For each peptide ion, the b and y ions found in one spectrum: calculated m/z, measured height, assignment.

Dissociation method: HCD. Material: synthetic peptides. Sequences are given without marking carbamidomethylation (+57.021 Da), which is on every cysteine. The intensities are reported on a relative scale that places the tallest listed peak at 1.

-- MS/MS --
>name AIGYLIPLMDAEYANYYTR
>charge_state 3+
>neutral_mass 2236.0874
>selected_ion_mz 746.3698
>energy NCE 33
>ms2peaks
175.119 0.29 "y1"; 185.128 0.27 "b2"; 242.150 0.26 "b3"; 276.167 0.19 "y2"; 405.213 0.48 "b4";
439.230 0.31 "y3"; 518.297 0.54 "b5"; 602.293 0.27 "y4"; 631.381 0.18 "b6"; 716.336 0.74 "y5";
728.434 0.07 "b7"; 787.373 1.00 "y6"; 803.864 0.11 "y13++"; 841.518 0.05 "b8"; 950.437 0.97 "y7";
1079.479 0.47 "y8"; 1150.516 0.31 "y9"; 1158.623 0.04 "b11"; 1265.543 0.41 "y10"; 1287.665 0.03 "b12";
1396.584 0.40 "y11"; 1509.668 0.12 "y12"; 1606.721 0.29 "y13"

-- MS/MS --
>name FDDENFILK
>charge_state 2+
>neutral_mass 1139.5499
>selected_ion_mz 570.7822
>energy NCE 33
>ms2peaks
147.113 1.00 "y1"; 260.197 0.18 "y2"; 263.103 0.10 "b2"; 373.281 0.07 "y3"; 378.130 0.04 "b3";
520.349 0.03 "y4"; 621.215 0.15 "b5"; 634.392 0.07 "y5"; 763.435 0.05 "y6"; 878.462 0.23 "y7";
993.489 0.25 "y8"

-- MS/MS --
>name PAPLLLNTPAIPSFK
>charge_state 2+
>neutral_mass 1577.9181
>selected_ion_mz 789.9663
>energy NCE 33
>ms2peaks
147.113 0.08 "y1"; 169.097 0.17 "b2"; 266.150 0.09 "b3"; 294.181 0.10 "y2"; 379.234 0.16 "b4";
381.213 0.07 "y3"; 478.266 1.00 "y4"; 492.318 0.13 "b5"; 591.350 0.05 "y5"; 605.402 0.08 "b6";
705.921 0.08 "y13++"; 719.445 0.04 "b7"; 759.440 0.35 "y7"; 820.493 0.06 "b8"; 860.488 0.12 "y8";
974.531 0.26 "y9"; 1087.615 0.26 "y10"; 1101.667 0.03 "b11"; 1200.699 0.16 "y11"; 1313.783 0.06 "y12";
1410.836 0.04 "y13"

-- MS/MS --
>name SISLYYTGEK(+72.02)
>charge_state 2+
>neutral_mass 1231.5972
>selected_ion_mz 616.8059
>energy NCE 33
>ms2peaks
201.123 0.44 "b2"; 288.155 0.13 "b3"; 348.177 0.05 "y2"; 401.239 0.01 "b4"; 405.198 0.21 "y3";
473.232 0.01 "y7++"; 506.246 0.31 "y4"; 669.309 0.34 "y5"; 832.372 0.54 "y6"; 945.456 0.15 "y7";
1014.478 0.05 "b9"; 1032.488 1.00 "y8"; 1145.573 0.01 "y9"

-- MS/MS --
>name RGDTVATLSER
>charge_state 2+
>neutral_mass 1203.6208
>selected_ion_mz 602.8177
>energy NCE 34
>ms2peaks
175.119 1.00 "y1"; 214.130 0.05 "b2"; 300.659 0.02 "b6++"; 304.162 0.09 "y2"; 329.157 0.94 "b3";
351.182 0.06 "b7++"; 391.194 0.07 "y3"; 430.204 0.08 "b4"; 451.241 0.04 "b9++"; 504.278 0.05 "y4";
529.273 0.14 "b5"; 600.310 0.21 "b6"; 605.325 0.09 "y5"; 676.362 0.22 "y6"; 701.358 0.34 "b7";
775.431 0.18 "y7"; 814.442 0.33 "b8"; 876.479 0.95 "y8"; 901.474 0.22 "b9"; 991.505 0.11 "y9";
1030.516 0.58 "b10"; 1048.527 0.57 "y10"

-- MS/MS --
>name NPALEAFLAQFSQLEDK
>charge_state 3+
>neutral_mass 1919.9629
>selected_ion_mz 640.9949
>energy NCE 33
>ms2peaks
147.113 0.35 "y1"; 212.103 0.31 "b2"; 262.140 0.32 "y2"; 283.140 0.27 "b3"; 391.182 0.23 "y3";
396.224 0.27 "b4"; 504.266 0.41 "y4"; 525.267 0.29 "b5"; 596.304 1.00 "b6"; 632.325 0.14 "y5";
719.357 0.92 "y6"; 743.372 0.64 "b7"; 856.456 0.34 "b8"; 866.425 0.94 "y7"; 927.493 0.10 "b9";
994.484 0.26 "y8"; 1065.521 0.31 "y9"

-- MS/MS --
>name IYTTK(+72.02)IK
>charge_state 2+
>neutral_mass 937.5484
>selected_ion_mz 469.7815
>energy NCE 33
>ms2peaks
147.113 0.13 "y1"; 260.197 0.14 "y2"; 277.155 0.14 "b2"; 460.313 0.21 "y3"; 561.361 0.23 "y4";
662.408 1.00 "y5"; 825.472 0.51 "y6"

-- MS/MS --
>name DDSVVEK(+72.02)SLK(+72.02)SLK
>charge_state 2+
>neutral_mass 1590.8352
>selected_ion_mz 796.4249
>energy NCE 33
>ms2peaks
147.113 0.20 "y1"; 231.061 0.36 "b2"; 260.197 0.11 "y2"; 318.093 0.56 "b3"; 347.229 0.44 "y3";
417.162 0.26 "b4"; 474.292 0.03 "y7++"; 516.230 0.05 "b5"; 538.814 0.01 "y8++"; 547.345 0.32 "y4";
588.348 0.03 "y9++"; 623.314 0.02 "b10++"; 645.273 0.02 "b6"; 660.429 0.16 "y5"; 747.461 0.58 "y6";
845.389 0.02 "b7"; 932.421 0.02 "b8"; 947.577 0.56 "y7"; 1076.620 0.94 "y8"; 1175.688 1.00 "y9";
1274.757 0.08 "y10"; 1361.789 0.02 "y11"

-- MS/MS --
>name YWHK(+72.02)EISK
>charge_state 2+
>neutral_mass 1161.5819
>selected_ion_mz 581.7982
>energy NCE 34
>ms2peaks
147.113 1.00 "y1"; 234.145 0.88 "y2"; 347.229 0.22 "y3"; 350.150 0.09 "b2"; 407.227 0.42 "y6++";
476.271 0.26 "y4"; 487.209 0.17 "b3"; 500.267 0.14 "y7++"; 676.388 0.27 "y5"; 687.325 0.06 "b4";
813.446 0.69 "y6"; 816.367 0.14 "b5"; 999.526 0.09 "y7"

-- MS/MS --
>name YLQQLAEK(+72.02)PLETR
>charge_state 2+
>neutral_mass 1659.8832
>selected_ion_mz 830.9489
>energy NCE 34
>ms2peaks
175.119 0.19 "y1"; 276.167 0.28 "y2"; 277.155 0.17 "b2"; 405.209 0.22 "y3"; 405.213 0.22 "b3";
518.293 0.03 "y4"; 533.272 0.07 "b4"; 615.346 0.70 "y5"; 646.356 0.04 "b5"; 815.462 0.38 "y6";
944.505 0.43 "y7"; 1015.542 1.00 "y8"; 1128.626 0.56 "y9"; 1256.684 0.40 "y10"; 1256.688 0.40 "b10";
1384.743 0.10 "y11"; 1385.731 0.09 "b11"

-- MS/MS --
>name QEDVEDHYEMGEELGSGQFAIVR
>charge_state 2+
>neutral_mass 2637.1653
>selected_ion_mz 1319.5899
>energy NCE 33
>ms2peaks
175.119 1.00 "y1"; 274.187 0.75 "y2"; 934.510 0.85 "y9"; 1047.595 0.74 "y10"; 1176.637 0.92 "y11";
1362.701 0.88 "y13"